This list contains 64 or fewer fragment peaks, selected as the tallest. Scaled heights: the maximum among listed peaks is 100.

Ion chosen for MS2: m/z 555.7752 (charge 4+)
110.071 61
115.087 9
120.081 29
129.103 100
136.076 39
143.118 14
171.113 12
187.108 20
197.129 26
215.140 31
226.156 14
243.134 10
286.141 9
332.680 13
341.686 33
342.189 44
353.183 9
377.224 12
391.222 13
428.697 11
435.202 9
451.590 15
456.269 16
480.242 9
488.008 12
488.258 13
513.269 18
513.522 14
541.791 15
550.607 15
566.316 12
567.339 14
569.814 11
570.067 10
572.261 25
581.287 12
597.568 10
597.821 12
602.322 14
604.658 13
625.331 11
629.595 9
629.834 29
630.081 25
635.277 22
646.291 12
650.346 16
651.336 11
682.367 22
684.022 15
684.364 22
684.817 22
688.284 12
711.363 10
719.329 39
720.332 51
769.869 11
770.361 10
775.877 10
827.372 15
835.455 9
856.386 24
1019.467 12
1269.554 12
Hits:
1) ARNPKDVAVSYYHFHRME | 99%
Calculated mass: 2219.0694 Da | Precursor mass error: +1.0 ppm | Matched intensity: 49% | Cleavages seen: 11 of 17 | Species: Homo sapiens | Neutral mass: 2219.072 Da
Identified fragments: 110.071: H immonium | 120.081: F immonium | 136.076: Y immonium | 143.118: int(VA-CO) | 171.113: int(VA) | 187.108: int(VS) | 226.156: int(PK) | 286.141: int(DVA) | 332.680: b6-H2O 2+ | 341.686: b6 2+ | 342.189: b3 | 391.222: b7 2+ | 428.697: y6 2+ | 435.202: y3 | 567.339: b5 | 572.261: y4 | 635.277: y9 2+ | 682.367: b6 | 684.817: y10 2+ | 719.329: y5 | 720.332: y11 2+ | 769.869: y12 2+ | 827.372: y13 2+ | 835.455: b8-NH3 | 856.386: y6 | 1019.467: y7 | 1269.554: y9

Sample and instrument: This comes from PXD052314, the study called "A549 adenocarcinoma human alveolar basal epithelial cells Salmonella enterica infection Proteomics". The study's record names Escherichia coli and Homo sapiens. Experimental condition: strain: A549; material: cells. Digestion: none; peptides measured without protease treatment. Instrument: Orbitrap Exploris 480; fragmentation: HCD.